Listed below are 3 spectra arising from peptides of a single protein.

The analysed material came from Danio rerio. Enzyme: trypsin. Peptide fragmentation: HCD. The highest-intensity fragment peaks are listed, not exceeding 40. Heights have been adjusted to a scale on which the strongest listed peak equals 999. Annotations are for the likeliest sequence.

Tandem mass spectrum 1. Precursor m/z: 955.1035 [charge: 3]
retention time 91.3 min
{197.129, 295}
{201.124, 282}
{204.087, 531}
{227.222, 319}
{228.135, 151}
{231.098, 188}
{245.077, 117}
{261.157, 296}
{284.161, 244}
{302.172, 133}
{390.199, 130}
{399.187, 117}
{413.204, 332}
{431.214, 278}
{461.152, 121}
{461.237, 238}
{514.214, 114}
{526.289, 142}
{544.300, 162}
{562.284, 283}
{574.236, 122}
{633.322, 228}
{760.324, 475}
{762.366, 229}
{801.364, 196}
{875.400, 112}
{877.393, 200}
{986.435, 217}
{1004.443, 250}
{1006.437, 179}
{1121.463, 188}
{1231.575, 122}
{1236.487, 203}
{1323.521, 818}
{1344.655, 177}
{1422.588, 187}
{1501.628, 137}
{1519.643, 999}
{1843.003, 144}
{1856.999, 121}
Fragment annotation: int. PV = 197.129 | b2 = 201.124 | int. IN = 228.135 | int. TE = 231.098 | int. ED = 245.077 | y2 = 261.157 | b3-H2O = 284.161 | b3 = 302.172 | y3 = 390.199 | int. PVSD = 399.187 | b4-H2O = 413.204 | b4 = 431.214 | int. SEDE = 461.152 | y4 = 461.237 | int. PVSDD = 514.214 | b5-H2O = 526.289 | b5 = 544.300 | y5 = 562.284 | y6 = 633.322 | y14++ = 760.324 | y7 = 762.366 | b8 = 875.400 | y8 = 877.393 | b9-H2O = 986.435 | b9 = 1004.443 | y9 = 1006.437 | y10 = 1121.463 | b11 = 1231.575 | y11 = 1236.487 | y12 = 1323.521 | b12 = 1344.655 | y13 = 1422.588 | y14-H2O = 1501.628 | y14 = 1519.643
First choice: SLTEISEDEINLPVSDDEDEATAENK
Assignment confidence: 99%

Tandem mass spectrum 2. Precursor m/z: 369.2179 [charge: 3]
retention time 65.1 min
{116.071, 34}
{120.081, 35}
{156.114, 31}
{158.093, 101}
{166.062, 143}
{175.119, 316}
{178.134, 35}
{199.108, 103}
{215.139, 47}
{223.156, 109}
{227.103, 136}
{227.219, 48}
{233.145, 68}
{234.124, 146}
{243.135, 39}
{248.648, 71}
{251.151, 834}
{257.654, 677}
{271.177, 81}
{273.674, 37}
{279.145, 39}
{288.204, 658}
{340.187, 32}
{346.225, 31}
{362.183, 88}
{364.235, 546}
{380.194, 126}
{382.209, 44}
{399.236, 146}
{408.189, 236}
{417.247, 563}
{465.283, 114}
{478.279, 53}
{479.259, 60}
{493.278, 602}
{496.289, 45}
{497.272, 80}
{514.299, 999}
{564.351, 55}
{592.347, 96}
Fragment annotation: y1-NH3 = 158.093 | y1 = 175.119 | int. PE-CO = 199.108 | int. LE-CO = 215.139 | a2 = 223.156 | int. PE = 227.103 | int. LE = 243.135 | y4-H2O++ = 248.648 | b2 = 251.151 | y4++ = 257.654 | y2-NH3 = 271.177 | y2 = 288.204 | int. PEL = 340.187 | b3-H2O = 346.225 | int. HLE-H2O = 362.183 | b3 = 364.235 | int. HLE = 380.194 | y3-H2O = 399.236 | y3 = 417.247 | a4 = 465.283 | int. HLEV = 479.259 | b4 = 493.278 | y4-H2O = 496.289 | y4-NH3 = 497.272 | y4 = 514.299 | a5 = 564.351 | b5 = 592.347
First choice: LHLEVPELR
Assignment confidence: 99%

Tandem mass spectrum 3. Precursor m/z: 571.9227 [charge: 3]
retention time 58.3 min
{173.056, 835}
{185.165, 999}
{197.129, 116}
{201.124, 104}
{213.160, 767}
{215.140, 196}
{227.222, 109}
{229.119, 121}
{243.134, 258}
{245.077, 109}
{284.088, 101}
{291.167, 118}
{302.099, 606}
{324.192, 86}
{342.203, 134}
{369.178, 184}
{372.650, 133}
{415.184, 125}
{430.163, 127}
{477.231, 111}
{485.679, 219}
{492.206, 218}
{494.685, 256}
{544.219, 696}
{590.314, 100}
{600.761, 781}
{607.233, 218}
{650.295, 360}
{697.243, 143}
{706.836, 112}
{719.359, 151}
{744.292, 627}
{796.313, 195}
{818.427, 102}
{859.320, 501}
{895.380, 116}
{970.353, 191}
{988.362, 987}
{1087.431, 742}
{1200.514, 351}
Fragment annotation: b2 = 173.056 | int. LV-CO = 185.165 | int. VE-CO = 201.124 | int. LV = 213.160 | int. EL-CO = 215.140 | int. VE = 229.119 | int. EL = 243.134 | int. DE = 245.077 | b3-H2O = 284.088 | b3 = 302.099 | int. ELV-H2O = 324.192 | int. ELV = 342.203 | y6++ = 372.650 | b4 = 415.184 | y7++ = 430.163 | y8-H2O++ = 485.679 | y4 = 492.206 | y8++ = 494.685 | y9++ = 544.219 | y10++ = 600.761 | y5 = 607.233 | y11++ = 650.295 | y12++ = 706.836 | y6 = 744.292 | y7 = 859.320 | y8-H2O = 970.353 | y8 = 988.362 | y9 = 1087.431 | y10 = 1200.514
First choice: GDELVLVEDHDRDSD
Assignment confidence: 99%

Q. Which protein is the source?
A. Caveolae-associated protein 1b (cavin1b, A6NA21).

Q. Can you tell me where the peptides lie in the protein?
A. LHLEVPELR (9-17), SLTEISEDEINLPVSDDEDEATAENK (19-44), GDELVLVEDHDRDSD (440-454).

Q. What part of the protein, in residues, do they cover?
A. covered=50; length=454 residues; coverage=11%